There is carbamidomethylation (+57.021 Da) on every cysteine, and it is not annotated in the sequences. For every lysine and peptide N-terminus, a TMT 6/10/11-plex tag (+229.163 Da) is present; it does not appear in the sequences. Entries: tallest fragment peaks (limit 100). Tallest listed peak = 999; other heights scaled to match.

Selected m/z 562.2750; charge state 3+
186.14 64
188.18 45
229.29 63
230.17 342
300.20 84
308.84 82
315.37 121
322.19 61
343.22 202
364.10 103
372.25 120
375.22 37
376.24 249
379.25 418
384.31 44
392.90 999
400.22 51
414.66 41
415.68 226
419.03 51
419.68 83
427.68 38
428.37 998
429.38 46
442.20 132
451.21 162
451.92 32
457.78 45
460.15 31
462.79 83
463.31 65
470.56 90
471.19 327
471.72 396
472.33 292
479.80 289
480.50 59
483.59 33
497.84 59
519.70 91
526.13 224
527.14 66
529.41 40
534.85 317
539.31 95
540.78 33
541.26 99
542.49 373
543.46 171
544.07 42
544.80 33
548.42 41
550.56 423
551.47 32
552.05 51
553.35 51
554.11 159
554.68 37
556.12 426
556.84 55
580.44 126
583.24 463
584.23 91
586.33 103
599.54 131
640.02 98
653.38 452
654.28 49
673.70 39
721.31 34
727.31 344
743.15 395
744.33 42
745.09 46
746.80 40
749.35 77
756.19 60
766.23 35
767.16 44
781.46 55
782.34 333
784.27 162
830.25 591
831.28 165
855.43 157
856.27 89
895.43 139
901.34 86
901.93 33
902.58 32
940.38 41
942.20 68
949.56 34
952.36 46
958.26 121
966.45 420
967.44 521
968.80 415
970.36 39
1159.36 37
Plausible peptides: {"GIAAGQGASCGFGM(ox)R": "firm, 99%"}
Modified residues: oxidation on M14
Formula: C66[13C]4H114N21[15N]O22S2
Calculated mass: 1683.8024 Da
Precursor mass error: +0.5 ppm
Bonds covered: 10 of 14
Observed mass: 1683.803 Da
Fragment matches: y2 (322.19), y3 (379.25), y4 (526.13), y5 (583.24), y6 (743.15), y7 (830.25), y7++ (415.68), y8 (901.34), y8++ (451.21), y9 (958.26), y9++ (479.80), b2 (400.22), b3 (471.19), b6 (727.31), b7 (784.27), b7++ (392.90), b8 (855.43), b8++ (428.37), b9++ (471.72), b11 (1159.36), b11++ (580.44), y8-H2O++ (442.20), b9-H2O++ (462.79), a2 or y6++ (372.25), b4 or b10-H2O++ (542.49), precursor-H2O+++ (556.12), y4 isotope (527.14), y5 isotope (584.23), y6 isotope (744.33), y7 isotope (831.28), b8 isotope (856.27)

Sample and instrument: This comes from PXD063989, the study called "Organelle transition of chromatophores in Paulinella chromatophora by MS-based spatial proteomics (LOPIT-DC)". Sampled organism(s): Paulinella chromatophora. Recorded for this sample: material: cells; channels: 10 differential centrifugation fractions plus whole cell lysate. Peptides were generated by digestion with trypsin. Instrument: Orbitrap Fusion Lumos, CID. Fragment masses are of low resolution, good to about 0.5 m/z.